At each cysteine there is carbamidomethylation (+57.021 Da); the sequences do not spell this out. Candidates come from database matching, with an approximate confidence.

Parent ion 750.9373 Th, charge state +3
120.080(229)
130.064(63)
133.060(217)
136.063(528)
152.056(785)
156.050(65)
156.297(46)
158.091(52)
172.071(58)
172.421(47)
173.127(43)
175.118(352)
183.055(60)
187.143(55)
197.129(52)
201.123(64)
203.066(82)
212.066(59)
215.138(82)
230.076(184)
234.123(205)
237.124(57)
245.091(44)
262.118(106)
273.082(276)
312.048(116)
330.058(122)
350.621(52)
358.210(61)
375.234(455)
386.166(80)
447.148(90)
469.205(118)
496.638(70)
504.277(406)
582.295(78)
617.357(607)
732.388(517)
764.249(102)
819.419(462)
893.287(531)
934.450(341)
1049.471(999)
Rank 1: NFS(ph)CGS(ph)M(ox)ELDDSDLESLR [0.99]
Modifications: phosphorylation on S3, phosphorylation on S6 and oxidation on M7; Elemental formula: C83H133N23O42P2S2; Explained intensity: 56%; Cleavages seen: 9 of 17; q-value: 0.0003; Protein match: Pleckstrin homology-like domain family B member 2 (Phldb2, Q8K1N2); Precursor neutral mass: 2249.790 Da; Stretches of unproven order: N1-F2, S3-L9, S16-L17
Fragment ions: 175.118 [y1], 375.234 [y3], 504.277 [y4], 617.357 [y5], 732.388 [y6], 819.419 [y7], 934.450 [y8], 1049.471 [y9], 262.118 [b2], 158.091 [y1-17], 358.210 [y3-17], 245.091 [b2-17], 234.123 [a2], 173.127 [SL-28 internal], 201.123 [SL internal], 203.066 [DS internal], 120.080 [imm(F)]

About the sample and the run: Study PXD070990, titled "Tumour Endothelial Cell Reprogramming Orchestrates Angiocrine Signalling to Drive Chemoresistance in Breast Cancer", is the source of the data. Organism: Mus musculus. The sample: strain: MMTV-PyMT tumour-derived cancer cells; material: cultured tumour epithelial cells; time: 2 days; extract: phosphopeptides (TiO2 enrichment). The protein sample was treated with trypsin for digestion. Measured on Q Exactive.